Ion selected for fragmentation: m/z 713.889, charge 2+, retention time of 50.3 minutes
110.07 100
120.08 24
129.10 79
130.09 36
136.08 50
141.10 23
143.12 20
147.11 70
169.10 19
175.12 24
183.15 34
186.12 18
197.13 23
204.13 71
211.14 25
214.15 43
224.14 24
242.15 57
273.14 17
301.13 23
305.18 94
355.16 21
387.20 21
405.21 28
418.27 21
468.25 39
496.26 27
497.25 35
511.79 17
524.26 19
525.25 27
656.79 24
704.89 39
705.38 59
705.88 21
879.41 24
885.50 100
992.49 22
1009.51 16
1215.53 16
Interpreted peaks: 147.11 (y1); 204.13 (y2); 305.18 (y3); 418.27 (y4); 885.50 (y8); 511.79 (y9++); 405.21 (b3); 1009.51 (b8); 129.10 (y1-H2O); 130.09 (y1-NH3); 186.12 (y2-H2O); 387.20 (b3-H2O); 524.26 (b4-H2O); 879.41 (b7-NH3); 992.49 (b8-NH3); 496.26 (b8-H2O++); 704.89 (precursor-H2O++); 214.15 (internal QL-CO); 242.15 (internal QL); 355.16 (internal PEQ); 468.25 (internal PEQL); 110.07 (immonium H); 120.08 (immonium F); 705.38 (precursor-H2O++ M+1)
Assignment: [Carbamidomethyl]-SLFHPEQLITGK
Confidence: 0.55
Could also be: something else (0.45)
Observed mass: 1425.763 Da

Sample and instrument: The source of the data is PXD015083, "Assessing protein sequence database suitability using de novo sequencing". The sample: organism: Leucoraja erinacea (little skate); material: ampullae of Lorenzini hydrogel; extract: tryptic digest, MCX solid phase extraction. The peptides come from proteins digested with trypsin. Fragmentation type: HCD.